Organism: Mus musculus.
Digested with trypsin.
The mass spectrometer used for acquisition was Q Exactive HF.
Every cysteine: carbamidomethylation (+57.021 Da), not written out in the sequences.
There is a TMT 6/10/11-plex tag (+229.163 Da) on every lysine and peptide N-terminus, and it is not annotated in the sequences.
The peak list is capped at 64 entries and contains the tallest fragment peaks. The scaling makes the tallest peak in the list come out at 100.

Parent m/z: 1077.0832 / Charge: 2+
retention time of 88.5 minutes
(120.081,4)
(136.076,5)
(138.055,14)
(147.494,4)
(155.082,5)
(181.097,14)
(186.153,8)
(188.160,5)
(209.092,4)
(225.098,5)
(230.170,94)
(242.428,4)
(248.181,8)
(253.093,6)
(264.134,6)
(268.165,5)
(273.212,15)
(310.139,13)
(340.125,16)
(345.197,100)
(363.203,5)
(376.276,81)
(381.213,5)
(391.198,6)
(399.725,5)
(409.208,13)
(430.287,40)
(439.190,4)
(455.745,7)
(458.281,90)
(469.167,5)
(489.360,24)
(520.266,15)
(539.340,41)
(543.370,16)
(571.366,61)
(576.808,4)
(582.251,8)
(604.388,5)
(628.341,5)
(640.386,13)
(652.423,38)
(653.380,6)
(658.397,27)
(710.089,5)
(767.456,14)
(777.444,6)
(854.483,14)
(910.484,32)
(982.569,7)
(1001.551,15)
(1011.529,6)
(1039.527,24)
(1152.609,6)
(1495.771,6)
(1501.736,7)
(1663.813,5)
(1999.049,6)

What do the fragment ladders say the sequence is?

In neutral form, the 2+ precursor at m/z 1077.0832 has a mass of 2152.152 Da.

y series, C-terminal end first, starting from the mass of water plus a proton (19.018):
y1 376.276: +357.258 = K(+229.16)
y2 539.340: +163.064 = Y
y3 652.423: +113.083 = L/I
y4 767.456: +115.033 = D
y5 854.483: +87.027 = S
y6 1001.551: +147.068 = F
y? 1495.771: +494.220 = an unresolved gap
MH+ - last y ion: 657.39 = an unresolved gap

The b series is read from the N-terminus and starts from a proton (1.007):
b1 345.197: +344.190 = D with the terminal +229.16
b2 458.281: +113.084 = L/I
b3 571.366: +113.085 = L/I
b4 658.397: +87.031 = S
b6 910.484: +252.087 = a gap that fits D + H (order open)
b7 1039.527: +129.043 = E
b8 1152.609: +113.082 = L/I
b? 1501.736: +349.127 = a gap that fits W + Y (order open)
Interval from the last b ion to the full peptide (MH+ less H2O): 633.41 = an unresolved gap

So far the sequence reads DLLS[gap 252.087]ELFSDLYK, with masses in place of the unread parts. Each L may be isoleucine.

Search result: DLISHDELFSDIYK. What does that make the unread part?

252.087 = HD (calculated 252.086)
Total: 2152.146 Da calculated, 2152.152 Da from the precursor.

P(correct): 99%
What each peak is: 345.197 = b(1); 230.170 = intact tag; 458.281 = b(2); 376.276 = y(1); 571.366 = b(3); 539.340 = y(2); 430.287 = a(2); 652.423 = y(3); 910.484 = b(6); 658.397 = b(4); 1039.527 = b(7); 543.370 = a(3); 340.125 = SHD internal; 520.266 = b(7)^2; 1001.551 = y(6); 767.456 = y(4); 854.483 = y(5); 640.386 = b(4)-H2O; 1501.736 = b(11); 253.093 = HD internal; 777.444 = b(5)-H2O; 1011.529 = a(7); 1495.771 = y(10); 1152.609 = b(8); 469.167 = SHDE internal; 225.098 = SH internal; 136.076 = Y immonium; 120.081 = F immonium; 576.808 = b(8)^2